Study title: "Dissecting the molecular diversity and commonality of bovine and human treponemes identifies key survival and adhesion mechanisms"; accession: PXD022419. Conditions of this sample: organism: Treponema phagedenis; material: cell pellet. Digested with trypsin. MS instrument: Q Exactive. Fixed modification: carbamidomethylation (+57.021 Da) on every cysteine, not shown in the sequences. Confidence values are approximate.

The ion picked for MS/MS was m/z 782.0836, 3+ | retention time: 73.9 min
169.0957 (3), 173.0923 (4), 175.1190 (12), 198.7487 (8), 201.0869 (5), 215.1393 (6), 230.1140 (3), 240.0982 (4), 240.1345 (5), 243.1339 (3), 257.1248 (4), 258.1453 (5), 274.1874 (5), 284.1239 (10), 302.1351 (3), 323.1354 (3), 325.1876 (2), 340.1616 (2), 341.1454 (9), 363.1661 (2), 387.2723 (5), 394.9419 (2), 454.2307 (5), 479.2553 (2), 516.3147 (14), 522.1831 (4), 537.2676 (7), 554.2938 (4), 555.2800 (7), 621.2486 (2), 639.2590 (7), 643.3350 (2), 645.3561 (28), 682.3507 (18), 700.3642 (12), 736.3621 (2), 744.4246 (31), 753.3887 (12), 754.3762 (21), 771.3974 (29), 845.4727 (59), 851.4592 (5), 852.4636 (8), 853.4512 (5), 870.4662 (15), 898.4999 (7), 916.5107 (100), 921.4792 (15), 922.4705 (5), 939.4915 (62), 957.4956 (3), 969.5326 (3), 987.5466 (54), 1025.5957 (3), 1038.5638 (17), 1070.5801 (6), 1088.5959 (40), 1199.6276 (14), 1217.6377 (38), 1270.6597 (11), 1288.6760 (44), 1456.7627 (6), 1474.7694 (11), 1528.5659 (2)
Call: QQTLTQAVSVAETAATVEEIVR
Confidence in the match: 99%
Next best: nothing close
Modified residues: none
Molecular formula: C99H170N28O37
Theoretical neutral mass: 2343.2282 Da
Error: +0.3 ppm
Intensity explained: 90%
Bonds covered: 17 of 21
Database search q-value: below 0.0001
Neutral mass: 2343.229 Da
Ion assignments: {"173.0923": "int. TA", "175.1190": "y1", "201.0869": "int. AE", "215.1393": "int. TL", "230.1140": "int. QT", "240.0982": "b2-NH3", "240.1345": "int. AVS-H2O", "243.1339": "int. EI", "257.1248": "b2", "258.1453": "int. AVS", "274.1874": "y2", "284.1239": "int. AET-H2O", "302.1351": "int. AET", "340.1616": "b3-H2O", "341.1454": "b3-NH3", "387.2723": "y3", "454.2307": "b4-NH3", "516.3147": "y4", "554.2938": "b5-H2O", "555.2800": "b5-NH3", "645.3561": "y5", "682.3507": "b6-H2O", "700.3642": "b6", "744.4246": "y6", "753.3887": "b7-H2O", "754.3762": "b7-NH3", "771.3974": "b7", "845.4727": "y7", "852.4636": "b8-H2O", "870.4662": "b8", "898.4999": "y8-H2O", "916.5107": "y8", "939.4915": "b9-H2O", "957.4956": "b9", "969.5326": "y9-H2O", "987.5466": "y9", "1038.5638": "b10-H2O", "1070.5801": "y10-H2O", "1088.5959": "y10", "1199.6276": "y11-H2O", "1217.6377": "y11", "1270.6597": "y12-H2O", "1288.6760": "y12", "1456.7627": "y14-H2O", "1474.7694": "y14"}